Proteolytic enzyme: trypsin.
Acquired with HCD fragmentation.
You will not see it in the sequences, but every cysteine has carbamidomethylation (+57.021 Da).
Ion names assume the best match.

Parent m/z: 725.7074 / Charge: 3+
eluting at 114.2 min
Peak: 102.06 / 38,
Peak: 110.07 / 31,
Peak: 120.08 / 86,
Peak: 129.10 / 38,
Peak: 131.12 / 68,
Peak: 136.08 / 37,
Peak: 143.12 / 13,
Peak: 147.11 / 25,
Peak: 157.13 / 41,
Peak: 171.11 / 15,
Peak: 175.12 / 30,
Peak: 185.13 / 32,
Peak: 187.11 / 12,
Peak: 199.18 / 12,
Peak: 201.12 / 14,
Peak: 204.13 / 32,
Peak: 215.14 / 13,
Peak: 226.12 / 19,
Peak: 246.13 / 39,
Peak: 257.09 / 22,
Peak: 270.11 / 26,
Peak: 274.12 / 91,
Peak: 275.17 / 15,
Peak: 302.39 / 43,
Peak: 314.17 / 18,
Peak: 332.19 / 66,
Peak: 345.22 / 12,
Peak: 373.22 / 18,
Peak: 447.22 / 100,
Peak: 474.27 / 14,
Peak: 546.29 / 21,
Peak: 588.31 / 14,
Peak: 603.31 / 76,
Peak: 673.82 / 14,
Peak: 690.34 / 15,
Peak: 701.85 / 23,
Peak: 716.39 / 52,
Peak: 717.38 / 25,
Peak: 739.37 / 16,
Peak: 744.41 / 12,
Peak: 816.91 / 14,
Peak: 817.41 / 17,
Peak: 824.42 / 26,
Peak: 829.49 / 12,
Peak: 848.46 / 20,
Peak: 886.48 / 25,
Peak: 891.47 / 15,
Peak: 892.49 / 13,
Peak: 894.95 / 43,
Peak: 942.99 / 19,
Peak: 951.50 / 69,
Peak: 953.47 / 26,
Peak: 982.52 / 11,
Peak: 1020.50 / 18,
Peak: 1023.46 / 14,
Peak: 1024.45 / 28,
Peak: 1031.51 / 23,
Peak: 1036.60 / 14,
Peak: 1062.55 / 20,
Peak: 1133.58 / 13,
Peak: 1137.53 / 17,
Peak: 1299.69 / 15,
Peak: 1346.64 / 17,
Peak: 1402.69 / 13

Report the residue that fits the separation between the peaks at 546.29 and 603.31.
The gap amounts to 57.02; the matching residue is glycine (G) at residue mass 57.02.

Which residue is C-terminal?
Lysine, written K.

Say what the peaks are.
  102.06 E immonium
  120.08 F immonium
  129.10 y(1)-H2O
  143.12 internal LG-CO
  147.11 y(1)
  171.11 internal LG
  187.11 y(2)-NH3
  204.13 y(2)
  246.13 a(2)
  274.12 b(2)
  275.17 y(3)
  332.19 y(4)
  447.22 y(5)
  546.29 y(6)
  603.31 y(7)
  673.82 b(12)^2+
  690.34 y(14)^2+
  716.39 y(8)
  816.91 y(16)^2+
  817.41 y(16)^2+ M+1
  829.49 y(9)
  894.95 y(18)^2+
  942.99 y(19)-NH3^2+
  951.50 y(19)^2+
  982.52 b(9)
  1031.51 y(20)^2+
  1346.64 b(12)

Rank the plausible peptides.
LCLGVRPGECFGLLGVN[Deamidated]GAGK (high)

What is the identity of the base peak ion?
The ion y(5) accounts for m/z 447.22: the last 5 residues (NGAGK), charge 1+.

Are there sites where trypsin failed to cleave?
Missed cleavages: none.